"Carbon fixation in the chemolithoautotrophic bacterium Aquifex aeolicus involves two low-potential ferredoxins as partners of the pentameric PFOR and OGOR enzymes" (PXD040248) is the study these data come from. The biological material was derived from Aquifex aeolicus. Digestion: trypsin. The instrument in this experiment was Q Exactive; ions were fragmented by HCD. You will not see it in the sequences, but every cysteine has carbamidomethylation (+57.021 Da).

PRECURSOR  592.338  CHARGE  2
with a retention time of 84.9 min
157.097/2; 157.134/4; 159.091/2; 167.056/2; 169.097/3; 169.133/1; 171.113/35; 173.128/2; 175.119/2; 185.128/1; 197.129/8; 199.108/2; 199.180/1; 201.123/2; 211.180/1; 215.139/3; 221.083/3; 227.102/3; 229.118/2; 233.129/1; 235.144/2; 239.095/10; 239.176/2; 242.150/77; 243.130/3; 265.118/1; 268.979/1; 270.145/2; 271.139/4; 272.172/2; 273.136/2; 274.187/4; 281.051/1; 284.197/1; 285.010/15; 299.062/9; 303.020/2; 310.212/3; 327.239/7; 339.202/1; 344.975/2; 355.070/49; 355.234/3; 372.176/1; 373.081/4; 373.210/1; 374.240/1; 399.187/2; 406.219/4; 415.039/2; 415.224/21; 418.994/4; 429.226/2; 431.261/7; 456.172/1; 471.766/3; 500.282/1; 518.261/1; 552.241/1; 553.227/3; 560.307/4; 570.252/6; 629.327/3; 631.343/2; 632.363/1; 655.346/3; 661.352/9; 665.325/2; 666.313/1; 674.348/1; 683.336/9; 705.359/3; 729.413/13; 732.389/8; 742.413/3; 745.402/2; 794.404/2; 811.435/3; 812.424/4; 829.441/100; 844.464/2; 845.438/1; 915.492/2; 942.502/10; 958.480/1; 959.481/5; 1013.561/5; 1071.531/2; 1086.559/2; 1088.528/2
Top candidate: GLALPATEGNIK 99%
Modified residues: none
Calculated monoisotopic mass: 1182.6608 Da
Matched intensity: 55%
Backbone bonds with an ion: 8 of 11
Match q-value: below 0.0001
From protein: Large ribosomal subunit protein bL9 (rplI, O67830)
Protein's organism: Aquifex aeolicus
Fragment ions:
374.240: y3 +NIK
431.261: y4 +G
560.307: y5 +E
661.352: y6 +T
732.389: y7 +A
829.441: y8 +P
415.224: y8++
471.766: y9++ +L
1013.561: y10 +A
171.113: b2 +GL
242.150: b3 +A
355.234: b4 +L
811.435: y8-H2O
406.219: y8-H2O++
327.239: a4
157.134: int LA-CO
169.097: int PA
185.128: int LA
270.145: int PAT
399.187: int PATE
570.252: int PATEGN